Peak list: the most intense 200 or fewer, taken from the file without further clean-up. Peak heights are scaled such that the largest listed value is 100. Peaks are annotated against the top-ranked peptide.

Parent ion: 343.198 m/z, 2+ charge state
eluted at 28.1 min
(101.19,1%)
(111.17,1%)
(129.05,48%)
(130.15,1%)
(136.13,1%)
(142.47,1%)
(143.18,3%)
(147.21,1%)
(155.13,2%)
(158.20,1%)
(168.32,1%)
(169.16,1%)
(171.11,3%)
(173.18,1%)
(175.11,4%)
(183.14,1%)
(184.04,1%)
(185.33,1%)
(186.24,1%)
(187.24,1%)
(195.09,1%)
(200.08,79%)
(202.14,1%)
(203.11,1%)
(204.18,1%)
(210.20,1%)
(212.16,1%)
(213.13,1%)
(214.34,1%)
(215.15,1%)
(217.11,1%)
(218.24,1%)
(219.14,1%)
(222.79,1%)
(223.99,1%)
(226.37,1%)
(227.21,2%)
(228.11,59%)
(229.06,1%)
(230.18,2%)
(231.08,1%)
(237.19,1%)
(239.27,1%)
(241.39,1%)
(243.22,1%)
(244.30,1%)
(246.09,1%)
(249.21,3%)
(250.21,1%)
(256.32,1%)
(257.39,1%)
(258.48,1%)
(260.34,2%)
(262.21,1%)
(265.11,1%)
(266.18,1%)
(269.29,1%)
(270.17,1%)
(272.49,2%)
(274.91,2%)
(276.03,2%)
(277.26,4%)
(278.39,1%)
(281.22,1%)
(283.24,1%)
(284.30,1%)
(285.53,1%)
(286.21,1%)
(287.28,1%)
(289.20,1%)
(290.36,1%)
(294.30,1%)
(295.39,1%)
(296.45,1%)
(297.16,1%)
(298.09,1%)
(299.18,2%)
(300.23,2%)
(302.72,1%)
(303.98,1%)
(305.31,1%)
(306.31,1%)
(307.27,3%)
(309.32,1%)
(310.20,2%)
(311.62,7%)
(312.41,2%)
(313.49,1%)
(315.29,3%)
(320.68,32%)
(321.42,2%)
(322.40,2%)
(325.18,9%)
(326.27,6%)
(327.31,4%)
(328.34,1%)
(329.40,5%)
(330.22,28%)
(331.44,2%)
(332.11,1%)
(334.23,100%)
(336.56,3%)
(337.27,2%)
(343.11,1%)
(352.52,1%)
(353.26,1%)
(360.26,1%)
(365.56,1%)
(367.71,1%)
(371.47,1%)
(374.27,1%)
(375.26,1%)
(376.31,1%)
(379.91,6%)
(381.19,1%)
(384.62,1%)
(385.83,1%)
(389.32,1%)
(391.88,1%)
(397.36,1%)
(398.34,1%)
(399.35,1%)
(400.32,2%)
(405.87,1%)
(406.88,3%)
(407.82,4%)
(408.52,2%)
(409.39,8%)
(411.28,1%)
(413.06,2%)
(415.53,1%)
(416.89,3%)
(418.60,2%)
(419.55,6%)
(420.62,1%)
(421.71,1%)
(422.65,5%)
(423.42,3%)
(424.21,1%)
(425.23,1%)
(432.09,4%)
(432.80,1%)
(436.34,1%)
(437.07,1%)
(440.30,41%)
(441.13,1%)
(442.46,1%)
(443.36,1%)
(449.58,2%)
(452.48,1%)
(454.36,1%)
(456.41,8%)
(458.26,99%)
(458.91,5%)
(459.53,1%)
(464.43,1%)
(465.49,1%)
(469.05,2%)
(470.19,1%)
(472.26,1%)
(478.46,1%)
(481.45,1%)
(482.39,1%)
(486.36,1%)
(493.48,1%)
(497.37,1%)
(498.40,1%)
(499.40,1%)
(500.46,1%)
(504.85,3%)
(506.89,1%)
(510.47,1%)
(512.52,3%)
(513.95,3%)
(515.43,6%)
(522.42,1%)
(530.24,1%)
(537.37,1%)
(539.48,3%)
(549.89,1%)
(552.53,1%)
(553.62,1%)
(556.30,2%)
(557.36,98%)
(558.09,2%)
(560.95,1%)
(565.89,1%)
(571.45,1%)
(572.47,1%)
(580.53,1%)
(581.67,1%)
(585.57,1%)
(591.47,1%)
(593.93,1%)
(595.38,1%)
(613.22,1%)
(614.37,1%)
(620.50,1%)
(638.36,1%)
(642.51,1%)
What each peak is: 458.26 y4, 515.43 y5, 171.11 b2, 228.11 b3, 539.48 b6, 129.05 y1-H2O, 143.18 a2, 200.08 a3, 334.23 prec-H2O²⁺
Call: AVGVDPK, 0.80
Measured neutral mass: 684.381 Da

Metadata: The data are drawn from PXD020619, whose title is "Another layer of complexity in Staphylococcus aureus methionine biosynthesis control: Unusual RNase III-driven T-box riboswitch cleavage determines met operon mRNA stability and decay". The biological material was derived from Staphylococcus aureus subsp. aureus str. Newman. The study examines how a T-box riboswitch and RNase III/RNase J-mediated RNA decay control the methionine biosynthesis operon metICFE-mdh in Staphylococcus aureus. For proteomics, bacteria grown in chemically defined medium without methionine were given methionine and sampled over time, both for label-free protein quantification and for protein half-life determination by a SILAC-style heavy/light arginine and lysine medium switch. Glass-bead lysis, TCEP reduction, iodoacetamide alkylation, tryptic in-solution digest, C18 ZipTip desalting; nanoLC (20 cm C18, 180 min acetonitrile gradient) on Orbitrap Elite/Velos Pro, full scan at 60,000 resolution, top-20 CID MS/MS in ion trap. Protease for the digest: trypsin. Fragmentation method: CID. Expect fragment mass errors of up to 0.5 m/z.